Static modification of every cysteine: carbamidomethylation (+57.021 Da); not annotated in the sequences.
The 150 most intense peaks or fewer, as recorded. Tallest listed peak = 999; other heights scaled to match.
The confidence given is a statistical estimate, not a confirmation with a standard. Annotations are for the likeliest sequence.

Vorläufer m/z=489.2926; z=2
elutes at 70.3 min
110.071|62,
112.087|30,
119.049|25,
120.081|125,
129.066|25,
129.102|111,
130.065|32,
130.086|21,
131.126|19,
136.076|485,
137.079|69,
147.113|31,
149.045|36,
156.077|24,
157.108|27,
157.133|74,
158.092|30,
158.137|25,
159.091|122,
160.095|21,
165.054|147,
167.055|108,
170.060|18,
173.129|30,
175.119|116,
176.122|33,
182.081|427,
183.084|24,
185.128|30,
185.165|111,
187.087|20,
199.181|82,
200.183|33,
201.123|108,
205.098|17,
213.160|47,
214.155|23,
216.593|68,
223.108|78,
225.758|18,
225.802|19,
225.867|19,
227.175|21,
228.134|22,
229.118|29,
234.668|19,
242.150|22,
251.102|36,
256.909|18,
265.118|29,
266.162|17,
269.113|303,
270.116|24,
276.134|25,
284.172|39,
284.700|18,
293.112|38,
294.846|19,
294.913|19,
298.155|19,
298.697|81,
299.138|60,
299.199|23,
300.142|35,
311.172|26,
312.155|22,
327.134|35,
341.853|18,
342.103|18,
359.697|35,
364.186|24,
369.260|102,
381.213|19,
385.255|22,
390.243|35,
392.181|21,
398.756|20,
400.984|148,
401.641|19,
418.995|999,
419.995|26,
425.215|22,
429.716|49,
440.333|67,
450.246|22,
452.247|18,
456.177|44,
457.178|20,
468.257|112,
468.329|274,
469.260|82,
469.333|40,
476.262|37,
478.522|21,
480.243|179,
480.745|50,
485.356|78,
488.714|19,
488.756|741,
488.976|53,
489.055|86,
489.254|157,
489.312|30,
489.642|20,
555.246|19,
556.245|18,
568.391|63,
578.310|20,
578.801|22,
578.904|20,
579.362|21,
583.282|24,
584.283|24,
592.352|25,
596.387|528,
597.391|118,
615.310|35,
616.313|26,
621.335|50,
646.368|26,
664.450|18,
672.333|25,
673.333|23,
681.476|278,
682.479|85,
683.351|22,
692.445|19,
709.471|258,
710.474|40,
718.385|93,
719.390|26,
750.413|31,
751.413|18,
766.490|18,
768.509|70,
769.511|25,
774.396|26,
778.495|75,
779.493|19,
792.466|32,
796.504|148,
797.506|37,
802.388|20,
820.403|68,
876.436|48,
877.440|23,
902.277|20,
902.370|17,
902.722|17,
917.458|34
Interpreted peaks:
182.081  y1
269.113  y2
369.260  b3
468.329  b4
234.668  b4(2+)
596.387  b5
298.697  b5(2+)
709.471  b6
796.504  b7
398.756  b7(2+)
251.102  y2-H2O
364.186  y3-H2O
579.362  b5-NH3
692.445  b6-NH3
778.495  b7-H2O
390.243  b7-NH3(2+)
440.333  a4
568.391  a5
681.476  a6
768.509  a7
112.087  immonium R-NH3
136.076  immonium Y
137.079  immonium Y iso1
183.084  y1 iso1
270.116  y2 iso1
299.199  b5(2+) iso1
469.333  b4 iso1
597.391  b5 iso1
682.479  a6 iso1
710.474  b6 iso1
769.511  a7 iso1
779.493  b7-H2O iso1
797.506  b7 iso1
Best match: RVLVQLSY
Confidence: high
Mods: none; Chemical formula: C45H76N12O12; Monoisotopic mass: 976.5706 Da; Precursor mass error: +0.1 ppm; Explained intensity: 37%; Cleavages seen: 5 of 7; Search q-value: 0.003; Source protein: S-adenosylmethionine synthase (A0A0F7SXZ6); Precursor neutral mass: 976.571 Da; Specificity: one end was not made by the enzyme

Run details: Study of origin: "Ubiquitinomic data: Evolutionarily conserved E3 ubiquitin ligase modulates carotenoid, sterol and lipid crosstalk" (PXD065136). Sample from Phaffia rhodozyma. Experimental condition: strain: CBS 6938; genotype: wild type; material: cells; time: 12 h culture; extract: K-ε-GG ubiquitin remnant peptide enrichment. Peptides were generated by digestion with trypsin. The instrument was Q Exactive HF-X, and the fragmentation method was HCD.